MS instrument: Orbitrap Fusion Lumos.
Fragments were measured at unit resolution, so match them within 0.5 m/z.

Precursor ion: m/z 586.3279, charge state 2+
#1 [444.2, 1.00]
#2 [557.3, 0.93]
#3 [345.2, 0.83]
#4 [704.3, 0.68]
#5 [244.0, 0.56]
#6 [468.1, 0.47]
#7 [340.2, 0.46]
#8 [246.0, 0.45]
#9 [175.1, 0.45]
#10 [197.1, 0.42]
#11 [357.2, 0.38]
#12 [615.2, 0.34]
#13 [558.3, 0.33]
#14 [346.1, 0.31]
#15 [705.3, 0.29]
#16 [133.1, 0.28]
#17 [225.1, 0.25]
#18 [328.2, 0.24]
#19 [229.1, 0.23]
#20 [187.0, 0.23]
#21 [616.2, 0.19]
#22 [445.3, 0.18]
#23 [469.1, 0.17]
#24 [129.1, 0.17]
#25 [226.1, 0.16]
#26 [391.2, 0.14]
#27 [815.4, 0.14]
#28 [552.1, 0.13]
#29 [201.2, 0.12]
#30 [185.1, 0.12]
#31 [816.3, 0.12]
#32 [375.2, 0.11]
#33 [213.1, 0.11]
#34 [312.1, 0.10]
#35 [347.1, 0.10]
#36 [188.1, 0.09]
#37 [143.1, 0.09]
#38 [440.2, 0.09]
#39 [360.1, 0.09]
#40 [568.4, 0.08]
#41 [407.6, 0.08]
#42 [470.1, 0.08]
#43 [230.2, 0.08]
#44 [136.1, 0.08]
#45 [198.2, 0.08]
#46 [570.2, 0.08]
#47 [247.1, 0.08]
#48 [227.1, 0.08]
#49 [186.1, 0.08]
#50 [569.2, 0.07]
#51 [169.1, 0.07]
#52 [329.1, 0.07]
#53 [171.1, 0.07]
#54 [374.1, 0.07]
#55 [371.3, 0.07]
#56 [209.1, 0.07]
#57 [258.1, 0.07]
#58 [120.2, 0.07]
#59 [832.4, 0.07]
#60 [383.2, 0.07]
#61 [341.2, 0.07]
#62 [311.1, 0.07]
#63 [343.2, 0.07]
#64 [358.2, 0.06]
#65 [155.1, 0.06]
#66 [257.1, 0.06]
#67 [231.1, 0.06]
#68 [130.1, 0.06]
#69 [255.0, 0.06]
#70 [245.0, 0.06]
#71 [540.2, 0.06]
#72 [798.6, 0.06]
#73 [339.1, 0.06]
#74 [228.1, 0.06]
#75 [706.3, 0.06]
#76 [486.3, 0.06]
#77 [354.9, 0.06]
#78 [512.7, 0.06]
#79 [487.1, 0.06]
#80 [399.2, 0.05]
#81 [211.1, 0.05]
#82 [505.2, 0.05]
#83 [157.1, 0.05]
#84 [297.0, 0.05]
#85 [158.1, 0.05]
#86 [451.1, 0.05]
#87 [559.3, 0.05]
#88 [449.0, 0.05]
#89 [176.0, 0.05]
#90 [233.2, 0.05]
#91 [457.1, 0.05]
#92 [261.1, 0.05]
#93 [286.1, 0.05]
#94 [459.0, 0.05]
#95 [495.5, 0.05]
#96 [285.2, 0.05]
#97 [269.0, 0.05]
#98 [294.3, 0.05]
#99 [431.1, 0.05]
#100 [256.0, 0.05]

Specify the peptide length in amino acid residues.
10 residues long.

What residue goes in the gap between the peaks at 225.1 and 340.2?
Observed difference: 115.1. Matching residue: aspartate (D). Residue mass: 115.0.

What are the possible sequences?
[-17.0265]-QIDQFLVVAR
How sure: 0.99
Other contenders: nothing close

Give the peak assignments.
y1-H2O = 157.1 | y1 = 175.1 | a2 = 197.1 | b2 = 225.1 | y2-NH3 = 229.1 | y2 = 246.0 | a3 = 312.1 | y3-NH3 = 328.2 | b3 = 340.2 | y3 = 345.2 | a4 = 440.2 | y4 = 444.2 | y4 iso1 = 445.3 | b4-NH3 = 451.1 | b4 = 468.1 | b4 iso1 = 469.1 | y5 = 557.3 | y5 iso1 = 558.3 | b5 = 615.2 | y6 = 704.3 | y6 iso1 = 705.3 | y7 = 832.4

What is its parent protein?
Metastasis-associated protein MTA1 (Mta1, Q62599), residues 209 to 218.

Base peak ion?
m/z 444.2: y4, the last 4 residues (VVAR), charge 1+.

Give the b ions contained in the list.
b2, b3, b4 and b5.